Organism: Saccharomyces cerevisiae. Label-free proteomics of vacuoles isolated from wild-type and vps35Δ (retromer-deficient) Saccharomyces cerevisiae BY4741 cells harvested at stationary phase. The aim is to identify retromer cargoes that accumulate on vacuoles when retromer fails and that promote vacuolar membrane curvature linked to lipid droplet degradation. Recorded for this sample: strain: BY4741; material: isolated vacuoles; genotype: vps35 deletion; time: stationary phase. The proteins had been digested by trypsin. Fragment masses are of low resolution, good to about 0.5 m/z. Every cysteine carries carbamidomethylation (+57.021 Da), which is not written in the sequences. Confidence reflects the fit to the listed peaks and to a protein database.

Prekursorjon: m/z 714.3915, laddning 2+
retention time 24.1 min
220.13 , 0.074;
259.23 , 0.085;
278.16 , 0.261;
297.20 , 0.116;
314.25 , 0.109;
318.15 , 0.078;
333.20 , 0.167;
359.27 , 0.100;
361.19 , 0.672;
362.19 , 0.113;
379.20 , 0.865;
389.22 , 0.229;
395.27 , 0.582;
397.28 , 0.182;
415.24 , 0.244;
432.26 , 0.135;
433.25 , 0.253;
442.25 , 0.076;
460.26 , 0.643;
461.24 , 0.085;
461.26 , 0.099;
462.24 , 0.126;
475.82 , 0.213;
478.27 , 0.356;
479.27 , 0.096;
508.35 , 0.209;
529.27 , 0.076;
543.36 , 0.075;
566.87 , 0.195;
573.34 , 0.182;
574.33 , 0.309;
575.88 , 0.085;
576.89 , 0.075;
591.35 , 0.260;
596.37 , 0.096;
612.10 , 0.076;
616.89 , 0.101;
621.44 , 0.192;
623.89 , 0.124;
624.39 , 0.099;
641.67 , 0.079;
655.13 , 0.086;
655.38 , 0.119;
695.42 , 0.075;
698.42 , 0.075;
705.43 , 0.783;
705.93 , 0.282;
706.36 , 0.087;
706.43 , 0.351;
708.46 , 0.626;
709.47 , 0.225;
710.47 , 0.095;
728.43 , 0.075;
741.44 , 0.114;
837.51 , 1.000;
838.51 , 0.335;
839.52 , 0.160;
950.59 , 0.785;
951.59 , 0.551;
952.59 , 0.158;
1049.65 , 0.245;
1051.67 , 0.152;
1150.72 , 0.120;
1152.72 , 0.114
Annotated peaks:
278.16	b2
361.19	b3-H2O
379.20	b3
395.27	y3
460.26	b4-H2O
475.82	y8++
478.27	b4
479.27	b4 13C
508.35	y4
573.34	b5-H2O
574.33	b5-NH3
575.88	y10++
591.35	b5
621.44	y5
705.43	parent-H2O++
708.46	y6
709.47	y6 13C
837.51	y7
838.51	y7 13C
950.59	y8
951.59	y8 13C
1049.65	y9
1150.72	y10
Sequence: YNTVIESLITFK - 99%
Chemical formula: C67H106N14O20
Monoisotopic mass: 1426.7708 Da
Mass error: -1.6 ppm
Share of listed intensity explained: 65%
Bond coverage: 8 of 11
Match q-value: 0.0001
Source protein: Transcription factor SKN7 (SKN7, P38889)
Measured neutral mass: 1426.768 Da
Stretches of unproven order: Y1-N2, T10-K12